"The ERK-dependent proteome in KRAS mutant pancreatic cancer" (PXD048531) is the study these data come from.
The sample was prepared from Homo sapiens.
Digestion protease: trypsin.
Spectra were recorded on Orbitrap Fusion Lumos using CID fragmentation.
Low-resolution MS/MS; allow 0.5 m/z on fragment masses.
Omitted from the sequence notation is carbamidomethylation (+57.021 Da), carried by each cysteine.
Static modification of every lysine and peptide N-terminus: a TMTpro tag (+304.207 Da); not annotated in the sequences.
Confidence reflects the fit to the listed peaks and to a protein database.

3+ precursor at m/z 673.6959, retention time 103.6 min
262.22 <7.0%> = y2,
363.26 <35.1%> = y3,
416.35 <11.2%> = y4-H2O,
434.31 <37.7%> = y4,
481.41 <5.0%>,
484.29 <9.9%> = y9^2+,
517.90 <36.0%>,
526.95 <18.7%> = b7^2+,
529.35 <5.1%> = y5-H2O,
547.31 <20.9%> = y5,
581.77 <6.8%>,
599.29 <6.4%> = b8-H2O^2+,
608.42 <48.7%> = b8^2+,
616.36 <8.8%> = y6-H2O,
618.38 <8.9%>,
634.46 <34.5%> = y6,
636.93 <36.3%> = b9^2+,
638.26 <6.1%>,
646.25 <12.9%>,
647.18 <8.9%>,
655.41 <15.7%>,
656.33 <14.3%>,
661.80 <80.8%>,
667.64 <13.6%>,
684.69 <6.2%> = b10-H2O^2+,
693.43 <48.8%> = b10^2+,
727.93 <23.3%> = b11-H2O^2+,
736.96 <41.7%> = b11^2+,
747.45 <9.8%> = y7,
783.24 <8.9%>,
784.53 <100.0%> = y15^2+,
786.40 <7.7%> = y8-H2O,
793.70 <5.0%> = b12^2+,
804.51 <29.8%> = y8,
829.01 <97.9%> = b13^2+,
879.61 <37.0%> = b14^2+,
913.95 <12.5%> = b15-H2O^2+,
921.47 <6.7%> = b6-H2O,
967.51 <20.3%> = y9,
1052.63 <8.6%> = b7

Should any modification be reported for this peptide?
No modification to report.

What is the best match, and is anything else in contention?
FVDEGSLYGLSIATSR
Confidence: 0.99

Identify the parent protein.
U3 small nucleolar RNA-associated protein 18 homolog (UTP18, Q9Y5J1), residues 420 to 435.